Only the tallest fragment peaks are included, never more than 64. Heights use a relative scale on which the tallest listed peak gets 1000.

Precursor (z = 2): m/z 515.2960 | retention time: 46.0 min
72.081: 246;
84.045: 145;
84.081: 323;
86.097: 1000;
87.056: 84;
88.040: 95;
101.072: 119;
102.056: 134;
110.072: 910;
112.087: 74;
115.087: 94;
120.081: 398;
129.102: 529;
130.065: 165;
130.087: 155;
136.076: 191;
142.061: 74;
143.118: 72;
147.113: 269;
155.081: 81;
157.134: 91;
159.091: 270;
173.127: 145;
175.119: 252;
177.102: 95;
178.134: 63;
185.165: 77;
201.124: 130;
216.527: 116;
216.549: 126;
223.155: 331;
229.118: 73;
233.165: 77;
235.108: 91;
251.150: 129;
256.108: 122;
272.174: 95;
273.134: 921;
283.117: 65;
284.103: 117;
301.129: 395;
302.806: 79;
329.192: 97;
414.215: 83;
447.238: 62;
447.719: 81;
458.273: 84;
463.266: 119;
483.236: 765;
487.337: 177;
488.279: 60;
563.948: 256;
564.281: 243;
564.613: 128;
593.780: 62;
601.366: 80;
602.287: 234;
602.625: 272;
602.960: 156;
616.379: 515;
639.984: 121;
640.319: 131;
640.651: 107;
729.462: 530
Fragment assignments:
84.045 immonium E-H2O
84.081 immonium K-NH3
86.097 immonium L/I
87.056 a1
102.056 immonium E
112.087 immonium R-NH3
129.102 y1-H2O
130.087 y1-NH3
147.113 y1
159.091 immonium W
273.134 a2
283.117 b2-H2O
284.103 b2-NH3
301.129 b2
414.215 b3
458.273 y7 2+
487.337 y4
616.379 y5
729.462 y6
Match: NWIEALRK
Posterior probability: 99%
Mods: none | Molecular formula: C47H76N14O12 | Precursor error: +0.7 ppm | Intensity explained: 44% | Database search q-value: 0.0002 | Protein: TRIO and F-actin-binding protein (Triobp, Q99KW3) | Residues: 1526-1533 | Neutral mass: 1028.577 Da

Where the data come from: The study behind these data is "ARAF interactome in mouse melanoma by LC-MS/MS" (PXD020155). The sample was obtained from Mus musculus. Conditions of this sample: strain: NRAS-mutated mouse melanoma cells; material: cultured melanoma cells; medium: HAM F-12 with 10% fetal bovine serum; extract: anti-ARAF immunoprecipitation, on-bead tryptic digest. Cleaved with trypsin. Recorded with HCD fragmentation (instrument: Q Exactive HF-X).